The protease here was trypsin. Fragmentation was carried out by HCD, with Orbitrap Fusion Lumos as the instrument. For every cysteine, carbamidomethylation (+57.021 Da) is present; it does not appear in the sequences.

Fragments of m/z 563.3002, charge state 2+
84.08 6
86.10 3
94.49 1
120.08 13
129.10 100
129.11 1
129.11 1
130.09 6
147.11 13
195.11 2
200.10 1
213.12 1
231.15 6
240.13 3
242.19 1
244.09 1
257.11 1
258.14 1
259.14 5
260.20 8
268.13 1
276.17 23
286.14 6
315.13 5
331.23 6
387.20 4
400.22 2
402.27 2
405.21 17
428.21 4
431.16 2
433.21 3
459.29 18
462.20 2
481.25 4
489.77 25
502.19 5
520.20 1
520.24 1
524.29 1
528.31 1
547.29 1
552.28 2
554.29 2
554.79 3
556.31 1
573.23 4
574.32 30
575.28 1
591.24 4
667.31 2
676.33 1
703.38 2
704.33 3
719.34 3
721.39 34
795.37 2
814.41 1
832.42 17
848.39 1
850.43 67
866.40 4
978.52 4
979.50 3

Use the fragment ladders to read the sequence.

The precursor's neutral mass is 1124.586 Da, given m/z 563.3002 and charge 2+.

From the C-terminus, the y series, with water plus one proton (19.018) as its origin:
y1 147.11: +128.09 = K
y2 260.20: +113.09 = L/I
y3 331.23: +71.03 = A
y4 402.27: +71.04 = A
y5 459.29: +57.02 = G
y6 574.32: +115.03 = perhaps D
y7 721.39: +147.07 = F
y8 850.43: +129.04 = E
y9 978.52: +128.09 = K
From the last y ion up to MH+: 147.07 = F

b ions read from the N-terminal end; the starting point is a proton (1.007):
b2 276.17: +275.16 = maybe F + K; order not shown
b3 405.21: +129.04 = E
b4 552.28: +147.07 = F
b5 667.31: +115.03 = perhaps D
b 795.37: +128.06 = maybe Q, or A + G; order not shown
b 866.40: +71.03 = A
Taking water and the last b ion from MH+ leaves 241.18 = maybe K + L/I; order not shown

So far the sequence reads FKEF<gap 115.03>GAALK, with masses in place of the unread parts. Leu and Ile weigh the same, so both are written L.

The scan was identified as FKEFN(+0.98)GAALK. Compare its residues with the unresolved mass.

N(+0.98) accounts for the 115.03 gap (calc. 115.027).
Total: 1124.587 Da calculated, 1124.586 Da from the precursor.

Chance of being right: 99%
Fragment assignments: 84.08 [K-17 immonium]; 86.10 [L/I immonium]; 120.08 [F immonium]; 129.10 [y1-18]; 130.09 [y1-17]; 147.11 [y1]; 200.10 [int(GAA)]; 240.13 [int(KE-18)]; 242.19 [y2-18]; 244.09 [int(N(+0.98)GA)]; 258.14 [int(KE)]; 259.14 [b2-17]; 260.20 [y2]; 276.17 [b2]; 315.13 [int(N(+0.98)GAA)]; 331.23 [y3]; 387.20 [b3-18]; 402.27 [y4]; 405.21 [b3]; 459.29 [y5]; 481.25 [y9-17^2]; 489.77 [y9^2]; 520.24 [int(KEFN(+0.98))]; 524.29 [a4]; 552.28 [b4]; 554.29 [precursor-18^2]; 574.32 [y6]; 667.31 [b5]; 721.39 [y7]; 795.37 [b7]; 832.42 [y8-18]; 848.39 [b8-18]; 850.43 [y8]; 866.40 [b8]; 978.52 [y9]